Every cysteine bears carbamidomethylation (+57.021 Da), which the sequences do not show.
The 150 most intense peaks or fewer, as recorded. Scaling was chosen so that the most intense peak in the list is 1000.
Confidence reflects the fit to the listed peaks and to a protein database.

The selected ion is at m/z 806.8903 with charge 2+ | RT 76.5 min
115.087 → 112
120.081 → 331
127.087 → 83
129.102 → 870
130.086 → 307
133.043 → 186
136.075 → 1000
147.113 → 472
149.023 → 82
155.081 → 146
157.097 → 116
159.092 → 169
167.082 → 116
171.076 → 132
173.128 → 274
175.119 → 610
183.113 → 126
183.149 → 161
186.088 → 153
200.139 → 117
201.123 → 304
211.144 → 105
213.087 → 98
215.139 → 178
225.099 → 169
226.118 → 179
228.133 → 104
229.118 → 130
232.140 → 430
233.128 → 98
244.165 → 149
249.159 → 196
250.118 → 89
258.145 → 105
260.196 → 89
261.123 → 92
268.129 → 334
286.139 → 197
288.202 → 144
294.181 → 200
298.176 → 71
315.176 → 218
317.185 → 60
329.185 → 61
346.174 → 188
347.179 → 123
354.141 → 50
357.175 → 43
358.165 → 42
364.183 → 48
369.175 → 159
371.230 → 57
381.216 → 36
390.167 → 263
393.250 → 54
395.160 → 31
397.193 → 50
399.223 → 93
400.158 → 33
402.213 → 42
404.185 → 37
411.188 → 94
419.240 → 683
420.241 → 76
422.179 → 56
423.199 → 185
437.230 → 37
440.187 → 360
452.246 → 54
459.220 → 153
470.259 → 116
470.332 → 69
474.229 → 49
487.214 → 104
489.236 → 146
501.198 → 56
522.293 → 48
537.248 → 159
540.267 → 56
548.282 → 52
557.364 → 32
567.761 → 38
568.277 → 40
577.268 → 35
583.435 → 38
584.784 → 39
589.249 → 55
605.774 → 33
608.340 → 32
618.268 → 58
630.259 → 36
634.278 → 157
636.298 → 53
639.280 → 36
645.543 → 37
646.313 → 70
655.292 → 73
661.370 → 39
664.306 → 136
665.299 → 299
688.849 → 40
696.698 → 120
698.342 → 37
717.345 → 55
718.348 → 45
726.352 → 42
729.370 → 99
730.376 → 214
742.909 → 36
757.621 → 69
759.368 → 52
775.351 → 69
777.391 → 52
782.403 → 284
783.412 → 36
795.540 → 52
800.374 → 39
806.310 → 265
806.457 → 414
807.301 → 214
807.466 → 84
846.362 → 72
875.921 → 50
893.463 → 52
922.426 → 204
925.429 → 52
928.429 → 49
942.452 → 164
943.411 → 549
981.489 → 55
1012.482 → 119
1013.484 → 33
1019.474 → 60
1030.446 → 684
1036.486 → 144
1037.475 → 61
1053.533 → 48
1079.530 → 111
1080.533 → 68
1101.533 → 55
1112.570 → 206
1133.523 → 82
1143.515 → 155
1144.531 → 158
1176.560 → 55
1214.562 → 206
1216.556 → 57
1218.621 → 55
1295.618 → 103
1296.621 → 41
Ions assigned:
  175.119 y1
  232.140 y2
  404.185 y4
  634.278 y6
  846.362 y8
  943.411 y9
  1030.446 y10
  1143.515 y11
  1214.562 y12
  286.139 b3
  399.223 b4
  470.259 b5
  167.082 b2-H2O
  268.129 b3-H2O
  381.216 b4-H2O
  452.246 b5-H2O
  157.097 a2
  258.145 a3
  371.230 a4
  298.176 int(ISP)
  411.188 int(PPDT)
Candidate: PSTIAISPPDTEGDGR
Certainty: confident, 99%
Calculated mass: 1611.7740 Da
Precursor error: -4.9 ppm
Bond coverage: 10 of 15
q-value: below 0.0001
Protein match: Putative platelet-activating factor acetylhydrolase ib (A0A3Q0KHP9)
Position in protein: 2-17

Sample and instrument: Species sampled: Schistosoma mansoni. Adult worms perfused from mice at 45 days, fixed in RNAlater, microdissected; sonicated, RapiGest denaturation, reduction/alkylation, trypsin digestion; nano-LC-MS/MS DDA on Q Exactive HF, Orbitrap Fusion (CID/HCD) or Q Exactive (geLC). Recorded for this sample: material: male posterior third (back end); time: adult, 45 days after mouse infection; sex: male. Protein cleavage by trypsin.